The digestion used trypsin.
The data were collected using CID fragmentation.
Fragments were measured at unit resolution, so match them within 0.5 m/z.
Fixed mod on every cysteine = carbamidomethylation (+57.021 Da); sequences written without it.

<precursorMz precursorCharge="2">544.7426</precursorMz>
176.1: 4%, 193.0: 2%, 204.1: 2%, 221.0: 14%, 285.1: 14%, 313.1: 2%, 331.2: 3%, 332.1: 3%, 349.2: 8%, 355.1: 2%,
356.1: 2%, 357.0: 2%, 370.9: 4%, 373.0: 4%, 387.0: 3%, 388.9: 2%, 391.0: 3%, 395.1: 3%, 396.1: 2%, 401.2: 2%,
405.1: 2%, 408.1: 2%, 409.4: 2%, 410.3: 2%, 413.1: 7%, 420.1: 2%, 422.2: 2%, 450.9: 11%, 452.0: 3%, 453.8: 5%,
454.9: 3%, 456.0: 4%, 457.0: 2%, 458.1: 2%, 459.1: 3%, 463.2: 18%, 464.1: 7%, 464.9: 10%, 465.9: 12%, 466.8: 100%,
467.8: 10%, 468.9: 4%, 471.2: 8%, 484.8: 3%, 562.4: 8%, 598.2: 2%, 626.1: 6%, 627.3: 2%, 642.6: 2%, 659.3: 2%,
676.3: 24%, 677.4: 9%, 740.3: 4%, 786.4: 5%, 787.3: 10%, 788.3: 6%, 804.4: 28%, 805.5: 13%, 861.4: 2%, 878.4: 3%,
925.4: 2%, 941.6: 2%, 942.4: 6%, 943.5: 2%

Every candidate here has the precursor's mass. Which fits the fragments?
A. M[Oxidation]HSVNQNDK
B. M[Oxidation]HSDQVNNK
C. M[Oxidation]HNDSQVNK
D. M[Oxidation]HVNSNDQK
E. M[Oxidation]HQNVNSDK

(E)

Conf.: secure
Annotation:
b_2: 285.1
y_3-H2O: 331.2
y_3: 349.2
b_3-H2O: 395.1
b_3: 413.1
y_4: 463.2
y_4 13C: 464.1
y_8^2+: 471.2
y_5: 562.4
y_6-NH3: 659.3
y_6: 676.3
y_6 13C: 677.4
b_6: 740.3
y_7-H2O: 786.4
y_7-NH3: 787.3
y_7-NH3 13C: 788.3
y_7: 804.4
y_7 13C: 805.5
b_8-NH3: 925.4
b_8: 942.4
b_8 13C: 943.5